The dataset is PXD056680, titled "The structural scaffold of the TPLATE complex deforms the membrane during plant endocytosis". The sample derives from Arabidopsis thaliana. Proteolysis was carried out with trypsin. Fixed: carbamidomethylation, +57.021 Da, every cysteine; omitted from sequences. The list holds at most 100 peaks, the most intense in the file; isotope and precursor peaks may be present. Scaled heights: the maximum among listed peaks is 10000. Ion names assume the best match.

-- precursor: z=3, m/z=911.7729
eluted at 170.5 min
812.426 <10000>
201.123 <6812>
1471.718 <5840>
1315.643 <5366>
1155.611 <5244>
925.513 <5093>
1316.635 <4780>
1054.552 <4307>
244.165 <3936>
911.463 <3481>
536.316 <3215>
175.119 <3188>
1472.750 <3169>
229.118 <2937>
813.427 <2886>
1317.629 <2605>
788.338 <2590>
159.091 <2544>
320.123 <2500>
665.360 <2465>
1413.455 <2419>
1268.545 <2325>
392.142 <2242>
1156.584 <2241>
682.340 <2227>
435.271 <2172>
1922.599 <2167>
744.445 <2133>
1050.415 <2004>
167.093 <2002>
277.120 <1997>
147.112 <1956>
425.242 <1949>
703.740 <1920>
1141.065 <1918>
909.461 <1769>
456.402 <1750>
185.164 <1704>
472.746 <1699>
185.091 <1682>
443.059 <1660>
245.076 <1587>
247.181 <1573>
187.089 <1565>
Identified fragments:
  175.119 y1 +R
  435.271 y3 +FL
  536.316 y4 +T
  665.360 y5 +E
  812.426 y6 +F
  925.513 y7 +I
  1054.552 y8 +E
  1155.611 y9 +T
  1315.643 y10 +C
  1471.718 y12 +GV
  229.118 b2 +DL
  1050.415 b9
  788.338 b7-H2O
  201.123 a2
  245.076 internal ED
  277.120 internal FE
  392.142 internal FED
  813.427 y6 13C
  1316.635 y10 13C
  1317.629 y10 13C2
Call: DLFEDSVDEIVGVCTEIFETFLR (0.99)
Modifications: only the fixed ones; Precursor mass error: +2.8 ppm; Explained intensity: 60%; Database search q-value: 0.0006; Protein: Protein PLASTID REDOX INSENSITIVE 2, chloroplastic (PRIN2, Q9XIK0); Species: Arabidopsis thaliana; Neutral mass: 2732.297 Da; Residues the ladder does not order: D1-L2, F3-E9, I10-V11, G12-V13, F21-L22